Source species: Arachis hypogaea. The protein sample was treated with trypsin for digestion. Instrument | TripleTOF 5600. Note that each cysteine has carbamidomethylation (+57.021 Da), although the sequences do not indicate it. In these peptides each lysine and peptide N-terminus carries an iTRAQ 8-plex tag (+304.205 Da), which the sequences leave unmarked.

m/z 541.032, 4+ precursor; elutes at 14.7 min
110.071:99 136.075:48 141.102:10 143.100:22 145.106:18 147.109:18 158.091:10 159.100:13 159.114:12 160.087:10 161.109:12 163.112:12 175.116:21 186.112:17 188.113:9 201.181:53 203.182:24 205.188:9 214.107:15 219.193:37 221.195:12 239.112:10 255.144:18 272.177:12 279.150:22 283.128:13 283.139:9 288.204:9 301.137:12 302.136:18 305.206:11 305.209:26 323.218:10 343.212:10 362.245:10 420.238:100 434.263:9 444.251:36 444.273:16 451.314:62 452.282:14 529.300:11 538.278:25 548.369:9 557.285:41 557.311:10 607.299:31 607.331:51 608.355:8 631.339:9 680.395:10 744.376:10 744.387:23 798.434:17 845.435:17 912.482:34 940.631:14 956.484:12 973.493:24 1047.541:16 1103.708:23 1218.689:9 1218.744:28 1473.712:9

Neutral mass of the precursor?
Neutral mass: 2160.099 Da; formula: (m/z − 1.00728) × 4.

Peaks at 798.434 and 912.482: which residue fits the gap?
The gap is 114.048, which matches asparagine (N), residue mass 114.043.

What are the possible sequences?
DHLQNYIQTHYTAPR
Probability: 99%

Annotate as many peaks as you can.
* 110.07 = imm H
* 136.08 = imm Y
* 158.09 = y1-NH3
* 175.12 = y1
* 239.11 = TH internal
* 255.14 = y2-NH3
* 279.15 = b2++
* 305.21 = cleaved tag
* 343.21 = y3
* 420.24 = b1
* 444.25 = y4
* 529.30 = a2
* 538.28 = b6++
* 607.33 = y5
* 744.38 = y6
* 798.43 = b4
* 845.44 = y7
* 912.48 = b5
* 973.49 = y8
* 1473.71 = y12-H2O

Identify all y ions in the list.
y1, y3, y4, y5, y6, y7 and y8.

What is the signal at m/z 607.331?
m/z 607.331 is labelled y5, which refers to the last 5 residues (YTAPR), charge 1+.